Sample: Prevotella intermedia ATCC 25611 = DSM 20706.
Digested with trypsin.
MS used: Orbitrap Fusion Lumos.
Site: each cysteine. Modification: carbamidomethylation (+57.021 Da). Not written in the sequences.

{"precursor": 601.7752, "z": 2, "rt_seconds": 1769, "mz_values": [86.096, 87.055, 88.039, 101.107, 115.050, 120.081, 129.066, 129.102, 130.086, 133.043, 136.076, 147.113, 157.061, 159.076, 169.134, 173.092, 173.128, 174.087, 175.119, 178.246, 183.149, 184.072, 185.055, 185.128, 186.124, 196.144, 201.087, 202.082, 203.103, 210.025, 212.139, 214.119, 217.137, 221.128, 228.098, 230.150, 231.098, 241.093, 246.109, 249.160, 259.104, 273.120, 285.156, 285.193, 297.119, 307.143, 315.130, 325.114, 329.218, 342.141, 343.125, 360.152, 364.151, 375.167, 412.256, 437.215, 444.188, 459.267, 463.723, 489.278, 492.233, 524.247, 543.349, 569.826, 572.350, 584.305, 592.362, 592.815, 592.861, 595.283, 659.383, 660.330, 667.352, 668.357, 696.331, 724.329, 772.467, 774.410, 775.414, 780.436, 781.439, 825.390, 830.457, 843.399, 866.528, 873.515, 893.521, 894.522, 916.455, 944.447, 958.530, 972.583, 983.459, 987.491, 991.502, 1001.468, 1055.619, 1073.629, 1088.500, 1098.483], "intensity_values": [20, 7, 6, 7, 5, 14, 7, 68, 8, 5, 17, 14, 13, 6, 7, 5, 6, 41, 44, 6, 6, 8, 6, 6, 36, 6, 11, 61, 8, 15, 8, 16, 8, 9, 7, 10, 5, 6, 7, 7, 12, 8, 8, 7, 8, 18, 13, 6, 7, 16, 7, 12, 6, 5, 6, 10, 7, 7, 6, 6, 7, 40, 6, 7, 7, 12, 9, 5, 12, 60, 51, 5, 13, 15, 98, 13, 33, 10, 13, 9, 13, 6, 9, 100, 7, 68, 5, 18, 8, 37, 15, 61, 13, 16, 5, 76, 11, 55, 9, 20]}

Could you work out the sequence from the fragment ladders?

Precursor: m/z 601.7752; charge: 2+; neutral mass: 1201.536 Da.

y ladder, starting at 19.018 for water plus a proton, read from the C-terminus:
y1 175.119: +156.101 = R
y3 437.215: +262.096 = possibly D + F, or M + M
y4 524.247: +87.032 = S
y5 595.283: +71.036 = A
y6 696.331: +101.048 = T
y7 843.399: +147.068 = F
y8 944.447: +101.048 = T
y9 1001.468: +57.021 = G
y10 1088.500: +87.032 = S
Delta (MH+ - last y): 114.04 = N

The b ions, taken from the N-terminus, build up from a proton (1.007):
b2 202.082: +201.075 = possibly N + S
b3 259.104: +57.022 = G
b4 360.152: +101.048 = T

What the steps support is NSGTFTAS<262.096>R; they leave the rest open.

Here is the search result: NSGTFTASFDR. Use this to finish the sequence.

- FD: calculated 262.095, observed 262.096
The peptide's calculated mass is 1201.536 Da.

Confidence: firm, 99%
Assignments: a1 = 87.06, Imm-D = 88.04, Imm-F = 120.08, int(GT) = 159.08, int(TA) = 173.09, a2 = 174.09, y1 = 175.12, b2-H2O = 184.07, b2-NH3 = 185.06, b2 = 202.08, int(SGT-H2O) = 228.10, b3-H2O = 241.09, int(SGT) = 246.11, b3 = 259.10, y2-NH3 = 273.12, b4-H2O = 342.14, b4-NH3 = 343.13, b4 = 360.15, y3 = 437.22, y8-H2O(2+) = 463.72, y9-H2O(2+) = 492.23, y4 = 524.25, y5 = 595.28, y6 = 696.33, y7-H2O = 825.39, y7 = 843.40, y8 = 944.45, y9-H2O = 983.46, y9 = 1001.47, y10 = 1088.50